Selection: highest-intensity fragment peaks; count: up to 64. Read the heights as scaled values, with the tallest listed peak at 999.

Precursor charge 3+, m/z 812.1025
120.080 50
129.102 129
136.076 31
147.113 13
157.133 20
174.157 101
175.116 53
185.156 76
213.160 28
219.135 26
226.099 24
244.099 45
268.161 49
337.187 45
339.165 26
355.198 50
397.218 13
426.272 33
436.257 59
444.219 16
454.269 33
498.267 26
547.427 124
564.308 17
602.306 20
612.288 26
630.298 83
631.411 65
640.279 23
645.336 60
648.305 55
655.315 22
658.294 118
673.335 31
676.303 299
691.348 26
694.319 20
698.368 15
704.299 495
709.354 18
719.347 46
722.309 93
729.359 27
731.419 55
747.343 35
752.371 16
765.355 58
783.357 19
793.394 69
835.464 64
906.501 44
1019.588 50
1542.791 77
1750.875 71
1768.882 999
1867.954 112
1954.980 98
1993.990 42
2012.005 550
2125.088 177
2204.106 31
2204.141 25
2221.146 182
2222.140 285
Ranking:
1. VLPLGSVPEGTIISNVEERPGDR | high, 90%
Bond coverage: 10 of 22; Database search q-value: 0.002; Specificity: one end was not made by the enzyme; Residues whose order the peaks leave open: V1-L2, P8-E9, G10-E17, E18-R19, P20-D22
Explained peaks: y1 (175.116); y4 (444.219); y6 (729.359); y14 (1542.791); y16 (1768.882); y17 (1867.954); y18 (1954.980); y19 (2012.005); y20 (2125.088); y21 (2222.140); b2 (213.160); y16-H2O (1750.875); y19-H2O (1993.990); y21-H2O (2204.141); int(PLGS) (355.198); int(PLGSV) (454.269)

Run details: Enzyme used for proteolysis: trypsin.